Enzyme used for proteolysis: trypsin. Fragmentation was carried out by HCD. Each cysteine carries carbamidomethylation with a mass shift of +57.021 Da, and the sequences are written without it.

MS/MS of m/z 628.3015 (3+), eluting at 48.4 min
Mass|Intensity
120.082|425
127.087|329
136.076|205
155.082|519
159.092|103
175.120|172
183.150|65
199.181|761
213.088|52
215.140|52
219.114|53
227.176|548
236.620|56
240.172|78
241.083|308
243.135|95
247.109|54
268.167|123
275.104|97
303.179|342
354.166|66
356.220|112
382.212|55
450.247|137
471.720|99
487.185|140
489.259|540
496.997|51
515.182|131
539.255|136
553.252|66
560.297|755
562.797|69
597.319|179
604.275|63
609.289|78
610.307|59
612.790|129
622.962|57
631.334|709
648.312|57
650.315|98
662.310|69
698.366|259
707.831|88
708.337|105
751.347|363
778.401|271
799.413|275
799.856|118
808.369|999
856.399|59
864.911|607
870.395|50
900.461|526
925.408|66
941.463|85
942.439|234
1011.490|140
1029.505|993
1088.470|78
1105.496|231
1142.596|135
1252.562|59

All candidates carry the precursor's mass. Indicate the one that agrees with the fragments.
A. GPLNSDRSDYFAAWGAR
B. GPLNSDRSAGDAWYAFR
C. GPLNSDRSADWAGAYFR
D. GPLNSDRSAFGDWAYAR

Chosen: A (GPLNSDRSDYFAAWGAR).

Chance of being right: 99%
Explained peaks: imm F (120.082), a2 (127.087), imm Y (136.076), b2 (155.082), imm W (159.092), y1 (175.120), internal FA (219.114), y4-NH3 2+ (236.620), a3 (240.172), b3 (268.167), y3 (303.179), b4 (382.212), b9 2+ (471.720), y4 (489.259), b10 2+ (553.252), y5 (560.297), y6 (631.334), y11 2+ (650.315), b12 2+ (662.310), y12 2+ (707.831), y12 2+ M+1 (708.337), y13 2+ (751.347), y7 (778.401), y14-NH3 2+ (799.856), y14 2+ (808.369), y15-NH3 2+ (856.399), y15 2+ (864.911), b9-NH3 (925.408), y8 (941.463), b9 (942.439), b10-NH3 (1088.470), b10 (1105.496), b11 (1252.562)